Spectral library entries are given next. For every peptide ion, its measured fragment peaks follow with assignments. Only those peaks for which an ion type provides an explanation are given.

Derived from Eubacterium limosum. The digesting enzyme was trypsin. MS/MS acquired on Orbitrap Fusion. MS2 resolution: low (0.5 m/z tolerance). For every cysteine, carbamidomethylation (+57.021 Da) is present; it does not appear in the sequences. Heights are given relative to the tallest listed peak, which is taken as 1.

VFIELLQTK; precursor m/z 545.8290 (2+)
219.18 [0.34] a2 | 247.23 [0.30] b2 | 376.28 [0.25] y3 | 489.29 [0.40] b4 or y4 | 715.53 [0.22] b6 | 731.44 [0.53] y6 |
732.55 [0.19] y6 iso1 | 843.69 [0.12] b7 | 844.62 [1.00] y7 | 845.51 [0.56] y7 iso1
ID confidence: high, 99%

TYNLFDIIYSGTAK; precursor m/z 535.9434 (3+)
313.73 [0.12] y6++ | 370.24 [0.19] y7++ | 376.19 [0.13] y4 | 377.33 [0.03] y4 iso1 | 426.86 [0.07] y8++ | 434.37 [0.17] b7++ |
463.23 [0.14] y5 | 484.39 [0.04] y9++ | 490.92 [1.00] b8++ | 572.49 [0.19] b9++ | 616.00 [0.19] b10++ | 626.37 [0.78] y6 |
627.33 [0.26] y6 iso1 | 671.45 [0.07] y12++ | 694.91 [0.03] b12++ | 739.42 [0.21] y7 | 740.40 [0.09] y7 iso1 | 754.28 [0.14] b6 |
755.34 [0.07] b6 iso1 | 867.46 [0.33] b7 | 868.47 [0.16] b7 iso1 | 980.59 [0.05] b8
ID confidence: high, 99%